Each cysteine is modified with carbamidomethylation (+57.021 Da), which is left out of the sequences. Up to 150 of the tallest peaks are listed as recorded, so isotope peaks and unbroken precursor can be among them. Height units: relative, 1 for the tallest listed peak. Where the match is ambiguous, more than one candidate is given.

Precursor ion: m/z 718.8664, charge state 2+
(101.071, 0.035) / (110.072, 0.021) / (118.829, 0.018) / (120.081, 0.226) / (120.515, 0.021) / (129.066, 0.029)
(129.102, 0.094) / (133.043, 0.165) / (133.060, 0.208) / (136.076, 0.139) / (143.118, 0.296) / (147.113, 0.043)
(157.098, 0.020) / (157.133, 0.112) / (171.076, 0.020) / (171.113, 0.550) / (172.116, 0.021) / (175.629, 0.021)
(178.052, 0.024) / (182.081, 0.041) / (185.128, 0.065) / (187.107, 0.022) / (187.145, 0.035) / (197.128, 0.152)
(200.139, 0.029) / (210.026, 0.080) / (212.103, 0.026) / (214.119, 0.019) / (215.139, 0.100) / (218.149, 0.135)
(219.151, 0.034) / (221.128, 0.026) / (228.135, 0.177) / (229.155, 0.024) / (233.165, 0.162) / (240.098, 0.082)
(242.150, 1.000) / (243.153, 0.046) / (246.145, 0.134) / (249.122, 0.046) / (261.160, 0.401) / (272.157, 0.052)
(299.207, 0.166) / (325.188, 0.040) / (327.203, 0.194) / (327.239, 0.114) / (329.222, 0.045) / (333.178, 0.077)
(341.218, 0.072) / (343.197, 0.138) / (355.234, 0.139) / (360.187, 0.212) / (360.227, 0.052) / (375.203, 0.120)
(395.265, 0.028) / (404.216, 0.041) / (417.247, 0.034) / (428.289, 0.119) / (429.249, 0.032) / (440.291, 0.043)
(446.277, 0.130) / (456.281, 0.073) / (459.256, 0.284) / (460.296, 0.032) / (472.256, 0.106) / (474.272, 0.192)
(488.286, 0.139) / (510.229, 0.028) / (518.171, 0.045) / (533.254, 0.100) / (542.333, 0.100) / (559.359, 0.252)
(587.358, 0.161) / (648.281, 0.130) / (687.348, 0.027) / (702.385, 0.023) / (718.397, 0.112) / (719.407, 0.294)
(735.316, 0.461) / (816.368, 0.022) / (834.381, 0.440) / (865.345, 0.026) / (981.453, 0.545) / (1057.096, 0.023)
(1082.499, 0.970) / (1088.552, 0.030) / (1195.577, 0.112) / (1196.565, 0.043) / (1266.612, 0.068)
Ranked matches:
#1 GLAITFVSDEADAK: 0.99
Elemental formula: C63H101N15O23
Protein: RNA helicase (NEMVEDRAFT_v1g236766, A7RYW1)
Protein positions: 387-400
Protein's organism: Nematostella vectensis
Measured neutral mass: 1435.718 Da
Interpreted peaks: 242.15 = b3+, 1082.50 = y10+, 171.11 = b2+, 981.45 = y9+, 735.32 = y7+, 834.38 = y8+, 143.12 = a2+, 120.08 = imm F, 197.13 = internal-IT-H2O, 355.23 = b4+, 218.15 = y2+, 648.28 = y6+, 428.29 = a5+, 327.24 = a4+, 1195.58 = y11+, 157.13 = internal-LA-CO, 533.25 = y5+, 215.14 = internal-IT, 129.10 = y1-H2O+, 333.18 = y3+, 456.28 = b5+, 1266.61 = y12+, 185.13 = internal-LA, 249.12 = internal-TF, 243.15 = b3+ 13C, 147.11 = y1+, 404.22 = y4+, 187.15 = internal-IT-CO, 219.15 = y2+ 13C, 200.14 = y2-H2O+, 221.13 = internal-TF-CO, 187.11 = internal-VS, 816.37 = y8-H2O+, 172.12 = b2+ 13C

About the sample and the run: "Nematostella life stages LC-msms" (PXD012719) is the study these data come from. Sample source (organism): Nematostella vectensis. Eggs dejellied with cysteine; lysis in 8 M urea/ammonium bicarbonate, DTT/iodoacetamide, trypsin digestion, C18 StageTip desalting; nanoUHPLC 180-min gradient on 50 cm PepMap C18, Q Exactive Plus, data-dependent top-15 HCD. The digesting enzyme was trypsin. These are deconvoluted peaks, so an ion of higher charge, the precursor included, can appear at its 1+ m/z.